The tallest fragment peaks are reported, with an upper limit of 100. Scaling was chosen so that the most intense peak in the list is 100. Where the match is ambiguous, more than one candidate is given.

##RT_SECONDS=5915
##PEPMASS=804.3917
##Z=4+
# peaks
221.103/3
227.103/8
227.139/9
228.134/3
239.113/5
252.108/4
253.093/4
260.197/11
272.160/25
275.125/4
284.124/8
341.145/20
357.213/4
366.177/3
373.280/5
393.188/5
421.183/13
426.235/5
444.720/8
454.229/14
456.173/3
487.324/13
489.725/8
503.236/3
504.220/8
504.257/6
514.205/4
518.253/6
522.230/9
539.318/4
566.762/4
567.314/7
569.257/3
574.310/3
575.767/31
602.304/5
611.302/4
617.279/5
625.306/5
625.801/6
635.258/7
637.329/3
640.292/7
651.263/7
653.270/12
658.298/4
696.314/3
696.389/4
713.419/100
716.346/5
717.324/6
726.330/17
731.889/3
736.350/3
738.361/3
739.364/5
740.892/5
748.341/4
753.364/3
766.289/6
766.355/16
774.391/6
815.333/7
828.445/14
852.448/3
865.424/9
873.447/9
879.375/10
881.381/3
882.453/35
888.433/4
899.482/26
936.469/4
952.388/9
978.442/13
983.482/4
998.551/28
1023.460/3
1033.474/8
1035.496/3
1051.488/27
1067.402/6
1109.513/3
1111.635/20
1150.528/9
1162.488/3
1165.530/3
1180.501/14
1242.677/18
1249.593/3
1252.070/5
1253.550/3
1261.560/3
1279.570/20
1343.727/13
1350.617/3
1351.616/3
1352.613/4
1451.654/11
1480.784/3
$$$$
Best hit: TAVIDHHNFDVSDPGEHTMIVADPENLLK
Reliability: 99%
Modified residues: none
Error: -0.7 ppm
Intensity explained: 65%
Cleavages seen: 19 of 28
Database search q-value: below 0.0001
Precursor neutral mass: 3213.538 Da
Stretches of unproven order: T1-V3, I4-H6, S12-D13, P14-E16, P24-E25, L28-K29
Marked peaks: 260.197 = y2 | 373.280 = y3 | 487.324 = y4 | 713.419 = y6 | 357.213 = y6²⁺ | 828.445 = y7 | 899.482 = y8 | 998.551 = y9 | 1111.635 = y10 | 1242.677 = y11 | 1343.727 = y12 | 1480.784 = y13 | 740.892 = y13²⁺ | 882.453 = y16²⁺ | 983.482 = y18²⁺ | 272.160 = b3 | 637.329 = b6 | 774.391 = b7 | 888.433 = b8 | 444.720 = b8²⁺ | 1035.496 = b9 | 518.253 = b9²⁺ | 1150.528 = b10 | 575.767 = b10²⁺ | 1249.593 = b11 | 625.306 = b11²⁺ | 1451.654 = b13 | 726.330 = b13²⁺ | 658.298 = b18³⁺ | 696.389 = y6-NH3 | 731.889 = y13-H2O²⁺ | 873.447 = y16-H2O²⁺ | 566.762 = b10-H2O²⁺ | 717.324 = b13-H2O²⁺ | 221.103 = internal HT-H2O | 227.103 = internal PE | 228.134 = internal NL | 239.113 = internal HT | 252.108 = internal HN | 253.093 = internal DH | 275.125 = internal HH | 284.124 = internal PGE | 341.145 = internal PEN | 366.177 = internal IDH | 421.183 = internal PGEH | 454.229 = internal PENL | 456.173 = internal DPEN | 503.236 = internal IDHH | 514.205 = internal HNFD | 522.230 = internal PGEHT | 567.314 = internal PENLL | 653.270 = internal PGEHTM

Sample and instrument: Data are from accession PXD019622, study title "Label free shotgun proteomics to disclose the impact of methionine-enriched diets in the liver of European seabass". The sample was taken from Dicentrarchus labrax. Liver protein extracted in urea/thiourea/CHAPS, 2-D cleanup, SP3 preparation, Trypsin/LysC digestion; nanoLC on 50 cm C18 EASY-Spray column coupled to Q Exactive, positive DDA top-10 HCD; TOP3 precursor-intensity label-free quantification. Sample details: material: liver; time: 85 days of feeding. Proteins were proteolysed with trypsin. Mass spectrometer used: Q Exactive.